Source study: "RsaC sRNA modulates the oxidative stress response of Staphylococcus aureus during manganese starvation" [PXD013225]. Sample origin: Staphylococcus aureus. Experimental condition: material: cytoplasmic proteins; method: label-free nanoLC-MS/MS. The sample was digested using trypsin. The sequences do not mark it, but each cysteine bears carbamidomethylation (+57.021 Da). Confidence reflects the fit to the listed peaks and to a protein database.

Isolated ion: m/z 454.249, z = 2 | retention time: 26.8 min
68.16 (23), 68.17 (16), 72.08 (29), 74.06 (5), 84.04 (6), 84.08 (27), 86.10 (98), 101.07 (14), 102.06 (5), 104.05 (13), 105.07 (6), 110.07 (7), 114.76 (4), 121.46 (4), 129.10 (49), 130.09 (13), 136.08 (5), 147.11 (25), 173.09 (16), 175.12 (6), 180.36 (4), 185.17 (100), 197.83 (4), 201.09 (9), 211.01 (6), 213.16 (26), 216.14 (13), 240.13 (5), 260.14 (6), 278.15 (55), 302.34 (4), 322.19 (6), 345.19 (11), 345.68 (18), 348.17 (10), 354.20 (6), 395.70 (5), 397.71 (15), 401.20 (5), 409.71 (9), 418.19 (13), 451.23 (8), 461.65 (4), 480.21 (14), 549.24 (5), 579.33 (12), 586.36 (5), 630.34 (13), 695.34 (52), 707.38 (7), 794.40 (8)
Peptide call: LVSKSDMK
Match confidence: almost certain, 99%
Modifications: none
Bond coverage: 5 of 7
Source protein: Large ribosomal subunit protein bL35 (rpmI, P66275)
Residues: 49-56
Species: Staphylococcus aureus
Order not fixed by the main ion series: S3-K4, S5-D6
Ions assigned: 72.08 imm(V), 84.08 imm(K-NH3), 86.10 imm(L/I), 104.05 imm(M), 129.10 y1-H2O, 130.09 y1-NH3, 147.11 y1, 185.17 a2, 213.16 b2, 216.14 internal-SK, 260.14 y2-H2O, 278.15 y2, 348.17 y6++, 397.71 y7++, 418.19 internal-SKSD, 480.21 y4, 630.34 b6, 695.34 y6, 794.40 y7